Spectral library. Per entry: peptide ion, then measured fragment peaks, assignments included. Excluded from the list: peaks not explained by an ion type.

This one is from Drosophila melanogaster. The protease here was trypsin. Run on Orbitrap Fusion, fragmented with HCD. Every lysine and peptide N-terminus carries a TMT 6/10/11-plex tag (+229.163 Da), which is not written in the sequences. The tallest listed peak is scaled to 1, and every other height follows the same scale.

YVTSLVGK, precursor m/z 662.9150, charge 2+
136.0759 (0.054) Imm-Y; 230.1703 (1.000) tag ion; 365.2388 (0.271) a1; 376.2759 (0.255) y1; 393.2337 (0.710) b1
433.2974 (0.595) y2; 464.3074 (0.138) a2; 492.3023 (0.405) b2; 532.3661 (0.384) y3; 593.3503 (0.236) b3
645.4506 (0.176) y4; 652.3878 (0.051) a4; 653.9116 (0.075) prec-H2O++; 680.3823 (0.349) b4; 732.4824 (0.285) y5
765.4720 (0.102) a5; 775.4554 (0.119) b5-H2O; 793.4666 (0.367) b5; 833.5308 (0.485) y6; 892.5356 (0.288) b6
932.5992 (0.319) y7; 949.5570 (0.067) b7
Confidence: secure, 99%

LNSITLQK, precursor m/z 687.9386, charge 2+
230.1702 (1.000) tag ion; 315.2592 (0.157) a1; 343.2541 (0.210) b1; 376.2755 (0.412) y1; 457.2971 (0.143) b2
504.3343 (0.189) y2; 516.3342 (0.075) a3; 544.3292 (0.211) b3; 617.4185 (0.138) y3; 629.4186 (0.107) a4
657.4133 (0.196) b4; 678.9341 (0.044) prec-H2O++; 679.4269 (0.111) prec-NH3++; 718.4662 (0.265) y4; 758.4612 (0.199) b5
831.5508 (0.070) y5; 853.5347 (0.047) b6-H2O; 871.5454 (0.104) b6; 918.5828 (0.083) y6; 999.6044 (0.093) b7
1032.6254 (0.172) y7
Confidence: secure, 99%

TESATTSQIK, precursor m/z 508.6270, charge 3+
216.0978 (0.085) internal SQ; 230.1701 (0.211) tag ion; 331.2176 (0.059) b1; 376.2754 (1.000) y1; 432.2662 (0.032) a2
460.2603 (0.202) b2; 489.3595 (0.662) y2; 519.2975 (0.055) a3; 529.2818 (0.129) b3-H2O; 547.2924 (0.405) b3
590.3347 (0.145) a4; 600.3190 (0.058) b4-H2O; 600.3913 (0.183) y3-NH3; 617.4183 (0.182) y3; 618.3293 (0.500) b4
687.4209 (0.035) y4-NH3; 691.3824 (0.068) a5; 701.3668 (0.260) b5-H2O; 704.4503 (0.140) y4; 719.3771 (0.247) b5
802.4148 (0.094) b6-H2O; 820.4247 (0.065) b6; 889.4465 (0.055) b7-H2O
Confidence: secure, 99%

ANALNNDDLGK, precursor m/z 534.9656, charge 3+
229.0938 (0.038) internal NN; 230.0778 (0.048) internal ND; 230.1707 (0.132) tag ion; 273.2130 (0.018) a1; 301.2079 (0.055) b1
344.1209 (0.020) internal NND; 345.1050 (0.030) internal NDD; 376.2766 (0.145) y1; 387.2563 (0.019) a2; 415.2513 (0.230) b2
433.2977 (1.000) y2; 458.2937 (0.188) a3; 459.1483 (0.022) internal NNDD; 486.2885 (0.747) b3; 546.3832 (0.248) y3
571.3788 (0.079) a4; 599.3737 (0.350) b4; 643.4002 (0.016) y4-H2O; 661.4111 (0.152) y4; 685.4225 (0.019) a5
713.4175 (0.145) b5; 776.4387 (0.048) y5; 1040.4896 (0.042) b8-NH3; 1057.5161 (0.066) b8
Confidence: secure, 99%

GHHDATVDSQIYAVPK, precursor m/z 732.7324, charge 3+
136.0760 (0.031) Imm-Y; 230.1706 (0.112) tag ion; 235.1081 (0.036) internal YA; 237.1683 (0.033) y2++; 281.1588 (0.024) b3++
338.6723 (0.162) b4++; 374.1911 (0.129) b5++; 376.2762 (0.140) y1; 396.2564 (0.027) a2; 415.7097 (0.262) b6-H2O++
424.2513 (0.106) b2; 424.7148 (0.124) b6++; 465.2443 (0.064) b7-H2O++; 473.3291 (1.000) y2; 474.2496 (0.048) b7++
522.7582 (0.034) b8-H2O++; 531.7633 (0.231) b8++; 561.3108 (0.059) b3; 566.2747 (0.104) b9-H2O++; 572.3986 (0.099) y3
575.2834 (0.096) b9++; 630.3042 (0.131) b10-H2O++; 630.8053 (0.140) b10-H2O++ 13C; 639.3092 (0.144) b10++; 639.8105 (0.163) b10++ 13C
643.4359 (0.084) y4; 676.3387 (0.092) b4; 695.8516 (0.030) b11++; 696.3532 (0.040) b11++ 13C; 747.3763 (0.042) b5
806.5004 (0.088) y5; 848.4243 (0.028) b6; 1062.5208 (0.027) b8
Confidence: secure, 99%